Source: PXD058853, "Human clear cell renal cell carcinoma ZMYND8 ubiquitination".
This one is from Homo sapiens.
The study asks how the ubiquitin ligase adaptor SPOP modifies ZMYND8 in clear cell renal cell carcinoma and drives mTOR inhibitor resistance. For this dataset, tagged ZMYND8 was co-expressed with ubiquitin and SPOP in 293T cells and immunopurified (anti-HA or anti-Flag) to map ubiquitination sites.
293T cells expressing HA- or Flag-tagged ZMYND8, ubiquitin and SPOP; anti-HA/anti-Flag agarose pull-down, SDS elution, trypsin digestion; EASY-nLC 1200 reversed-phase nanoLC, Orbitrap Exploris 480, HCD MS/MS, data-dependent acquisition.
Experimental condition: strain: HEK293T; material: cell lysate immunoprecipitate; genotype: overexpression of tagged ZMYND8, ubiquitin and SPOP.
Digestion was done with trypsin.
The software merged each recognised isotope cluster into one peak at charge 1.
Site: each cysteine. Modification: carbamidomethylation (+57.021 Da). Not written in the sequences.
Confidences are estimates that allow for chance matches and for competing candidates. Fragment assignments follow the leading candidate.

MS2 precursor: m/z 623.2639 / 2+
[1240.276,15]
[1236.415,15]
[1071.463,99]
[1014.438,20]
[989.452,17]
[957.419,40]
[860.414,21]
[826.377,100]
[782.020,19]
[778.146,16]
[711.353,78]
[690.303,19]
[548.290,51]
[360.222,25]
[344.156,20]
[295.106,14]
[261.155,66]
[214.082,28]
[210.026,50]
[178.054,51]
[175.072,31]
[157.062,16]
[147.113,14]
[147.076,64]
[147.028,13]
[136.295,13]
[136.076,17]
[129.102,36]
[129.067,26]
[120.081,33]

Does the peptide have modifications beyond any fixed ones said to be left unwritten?
Modifications to report: none.

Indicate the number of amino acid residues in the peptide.
It contains 13 residues.

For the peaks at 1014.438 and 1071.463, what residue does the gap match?
Delta = 57.025; match: glycine (G) (residue mass 57.021).

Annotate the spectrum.
147.11 -> y1, 261.16 -> y3, 360.22 -> y4, 548.29 -> y6, 711.35 -> y7, 826.38 -> y8, 957.42 -> y9, 1014.44 -> y10, 1071.46 -> y11, 175.07 -> b2, 129.10 -> y1-H2O, 157.06 -> b2-H2O, 214.08 -> b3-H2O, 147.08 -> a2, 136.08 -> Imm-Y

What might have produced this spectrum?
1) SSGGMDYGMVGGK (confidence 0.99)

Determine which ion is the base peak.
The m/z 826.377 peak is y8, meaning the last 8 residues (DYGMVGGK), charge 1+.

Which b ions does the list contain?
b2.

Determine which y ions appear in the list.
y1, y3, y4, y6, y7, y8, y9, y10 and y11.

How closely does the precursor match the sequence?
Since the calculated m/z is 623.2656, the error works out to -2.7 ppm.